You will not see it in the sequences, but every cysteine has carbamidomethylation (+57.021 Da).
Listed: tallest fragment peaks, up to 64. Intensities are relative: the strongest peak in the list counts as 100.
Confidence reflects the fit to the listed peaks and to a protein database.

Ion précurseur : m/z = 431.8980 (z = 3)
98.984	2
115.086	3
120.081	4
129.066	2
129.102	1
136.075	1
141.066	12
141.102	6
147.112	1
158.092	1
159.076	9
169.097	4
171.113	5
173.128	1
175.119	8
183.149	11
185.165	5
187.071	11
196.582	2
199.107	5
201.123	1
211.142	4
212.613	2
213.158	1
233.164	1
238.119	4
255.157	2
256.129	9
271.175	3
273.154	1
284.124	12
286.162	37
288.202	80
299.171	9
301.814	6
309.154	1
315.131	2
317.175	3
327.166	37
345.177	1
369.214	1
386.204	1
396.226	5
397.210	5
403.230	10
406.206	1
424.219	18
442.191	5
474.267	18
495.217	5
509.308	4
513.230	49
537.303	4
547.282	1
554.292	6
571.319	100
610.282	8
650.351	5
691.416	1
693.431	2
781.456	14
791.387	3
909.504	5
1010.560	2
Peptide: ADPTGAPIPADLR
P(correct): 0.99
Next best: nothing close
Molecular formula: C56H92N16O19; Calculated mass: 1292.6725 Da; Matched intensity: 83%; Backbone bonds with an ion: 10 of 12; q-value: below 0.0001; Neutral mass: 1292.672 Da
Assignments: 129.066 int. GA | 141.102 int. AP-CO | 158.092 y1-NH3+ | 159.076 a2+ | 169.097 int. AP | 171.113 int. PT-CO | 175.119 y1+ | 183.149 int. PI-CO | 187.071 b2+ | 199.107 int. PT | 211.142 int. PI | 256.129 a3+ | 271.175 y2-NH3+ | 284.124 b3+ | 286.162 y5++ | 288.202 y2+ | 327.166 int. PTGA | 386.204 y3-NH3+ | 397.210 int. IPAD | 403.230 y3+ | 424.219 int. PTGAP | 442.191 b5+ | 474.267 y4+ | 495.217 b6-H2O+ | 513.230 b6+ | 537.303 int. PTGAPI | 554.292 y5-NH3+ | 571.319 y5+ | 610.282 b7+ | 781.456 y7+ | 1010.560 y10+

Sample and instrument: Sample organism: Sordaria macrospora. Experimental condition: strain: R19027 (wild type); genotype: wild type; genome: PRJNA391581; material: mycelium; time: 7 days; medium: BMM liquid medium; method: trypsin digestion, pH 8. Proteins were subjected to digestion with trypsin.